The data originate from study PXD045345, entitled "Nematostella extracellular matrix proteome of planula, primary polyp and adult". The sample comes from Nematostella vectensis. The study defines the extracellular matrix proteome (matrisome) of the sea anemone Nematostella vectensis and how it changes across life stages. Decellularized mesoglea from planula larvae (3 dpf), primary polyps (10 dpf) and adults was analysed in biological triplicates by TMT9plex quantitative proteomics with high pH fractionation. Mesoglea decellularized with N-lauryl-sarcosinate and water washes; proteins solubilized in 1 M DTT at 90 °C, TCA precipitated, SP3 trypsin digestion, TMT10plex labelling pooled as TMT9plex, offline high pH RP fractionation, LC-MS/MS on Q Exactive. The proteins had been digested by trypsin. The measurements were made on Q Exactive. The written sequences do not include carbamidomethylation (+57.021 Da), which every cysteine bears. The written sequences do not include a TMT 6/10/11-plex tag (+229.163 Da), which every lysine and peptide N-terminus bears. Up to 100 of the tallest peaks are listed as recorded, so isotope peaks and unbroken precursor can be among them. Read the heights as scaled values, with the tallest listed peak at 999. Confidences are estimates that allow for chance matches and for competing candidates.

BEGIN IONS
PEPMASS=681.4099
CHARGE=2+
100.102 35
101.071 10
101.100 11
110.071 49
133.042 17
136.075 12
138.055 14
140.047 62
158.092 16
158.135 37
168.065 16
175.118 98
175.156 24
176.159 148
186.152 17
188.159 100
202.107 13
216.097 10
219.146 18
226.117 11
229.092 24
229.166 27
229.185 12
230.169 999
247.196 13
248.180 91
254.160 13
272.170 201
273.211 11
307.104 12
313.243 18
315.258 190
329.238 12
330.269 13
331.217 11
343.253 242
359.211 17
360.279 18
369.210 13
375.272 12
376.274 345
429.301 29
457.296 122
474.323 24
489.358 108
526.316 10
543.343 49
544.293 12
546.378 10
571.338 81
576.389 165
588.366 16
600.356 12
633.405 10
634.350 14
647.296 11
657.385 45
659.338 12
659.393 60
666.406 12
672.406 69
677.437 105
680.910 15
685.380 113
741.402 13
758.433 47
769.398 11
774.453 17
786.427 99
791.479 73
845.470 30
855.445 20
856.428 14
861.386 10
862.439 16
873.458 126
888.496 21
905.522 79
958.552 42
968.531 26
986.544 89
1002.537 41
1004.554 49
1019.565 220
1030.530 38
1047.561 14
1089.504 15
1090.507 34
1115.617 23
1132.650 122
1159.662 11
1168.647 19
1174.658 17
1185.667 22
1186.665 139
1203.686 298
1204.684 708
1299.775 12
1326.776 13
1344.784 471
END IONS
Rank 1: LNNNTSLK - 0.99
Formula: C53[13C]8H106N14[15N]2O18 | Intensity explained: 51% | Bonds covered: 7 of 7 | Taxon: Nematostella vectensis | Residues whose order the peaks leave open: none
Fragment assignments: {"376.274": "y1", "489.358": "y2", "576.389": "y3", "677.437": "y4", "791.479": "y5", "905.522": "y6", "1019.565": "y7", "343.253": "b1", "457.296": "b2", "571.338": "b3", "685.380": "b4", "786.427": "b5", "873.458": "b6", "986.544": "b7", "774.453": "y5-NH3", "888.496": "y6-NH3", "1002.537": "y7-NH3", "769.398": "b5-NH3", "855.445": "b6-H2O", "856.428": "b6-NH3", "968.531": "b7-H2O", "315.258": "a1", "429.301": "a2", "543.343": "a3", "657.385": "a4", "758.433": "a5", "845.470": "a6", "958.552": "a7", "672.406": "prec-H2O^2", "230.169": "whole tag"}